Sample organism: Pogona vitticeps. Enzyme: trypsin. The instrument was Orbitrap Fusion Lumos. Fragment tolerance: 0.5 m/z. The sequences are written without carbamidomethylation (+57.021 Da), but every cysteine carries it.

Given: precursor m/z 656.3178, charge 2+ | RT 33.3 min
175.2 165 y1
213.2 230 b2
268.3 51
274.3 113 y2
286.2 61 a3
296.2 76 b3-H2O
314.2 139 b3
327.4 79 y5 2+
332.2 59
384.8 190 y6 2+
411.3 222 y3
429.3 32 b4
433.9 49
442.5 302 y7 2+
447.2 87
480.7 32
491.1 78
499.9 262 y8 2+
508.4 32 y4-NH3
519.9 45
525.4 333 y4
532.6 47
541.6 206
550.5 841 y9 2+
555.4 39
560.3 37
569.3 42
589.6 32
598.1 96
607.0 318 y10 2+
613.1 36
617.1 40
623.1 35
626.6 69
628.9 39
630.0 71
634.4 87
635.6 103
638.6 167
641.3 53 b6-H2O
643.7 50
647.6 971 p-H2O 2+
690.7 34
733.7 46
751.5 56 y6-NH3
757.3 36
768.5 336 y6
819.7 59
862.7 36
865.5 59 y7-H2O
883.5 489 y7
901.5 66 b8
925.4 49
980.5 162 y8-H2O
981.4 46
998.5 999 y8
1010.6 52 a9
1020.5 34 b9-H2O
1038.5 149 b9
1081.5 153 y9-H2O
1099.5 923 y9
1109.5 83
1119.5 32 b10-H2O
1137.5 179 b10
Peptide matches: {"(ac)-GLTDDDKNHVR": "very strong"}
Modified residues: acetylation on the N-terminus | Elemental formula: C53H86N18O21 | Precursor mass error: -0.3 ppm | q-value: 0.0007 | Protein match: Hemoglobin subunit alpha-1-like (LOC110089136, A0ABM5F137) | Location: 2-12 | Taxon: Pogona vitticeps